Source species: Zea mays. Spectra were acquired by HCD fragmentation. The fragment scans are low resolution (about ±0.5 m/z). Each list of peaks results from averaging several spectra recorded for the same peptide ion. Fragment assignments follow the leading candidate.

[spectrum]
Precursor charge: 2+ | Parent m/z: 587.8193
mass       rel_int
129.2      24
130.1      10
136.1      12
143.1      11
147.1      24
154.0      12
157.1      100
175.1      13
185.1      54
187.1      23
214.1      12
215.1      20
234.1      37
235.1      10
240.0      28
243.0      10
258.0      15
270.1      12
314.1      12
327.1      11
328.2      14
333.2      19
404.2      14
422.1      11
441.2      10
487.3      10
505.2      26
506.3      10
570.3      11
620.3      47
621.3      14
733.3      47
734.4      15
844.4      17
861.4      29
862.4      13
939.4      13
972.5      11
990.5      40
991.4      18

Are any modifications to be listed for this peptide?
No, none to report.

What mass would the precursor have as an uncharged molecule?
The calculation (m/z − 1.00728) × 2 returns 1173.624 Da.

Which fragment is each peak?
y1 +K at 147.1, y2 +S at 234.1, y3 +V at 333.2, y4 +A at 404.2, y5 +T at 505.2, y6 +D at 620.3, y7 +L at 733.3, y8 +Q at 861.4, y9 +E at 990.5, b2 +AL at 185.1, b3 +E at 314.1, y8-NH3 at 844.4, y9-H2O at 972.5, a2 at 157.1, y5 iso1 at 506.3, y6 iso1 at 621.3, y7 iso1 at 734.4, y8 iso1 at 862.4, y9 iso1 at 991.4

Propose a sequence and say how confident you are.
ALEQLDTAVSK
Confidence: 99%
Competing matches: none found

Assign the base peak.
That's a2 at m/z 157.1, in other words the first 2 residues (AL), charge 1+, minus CO.

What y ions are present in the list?
y1, y2, y3, y4, y5, y6, y7, y8 and y9.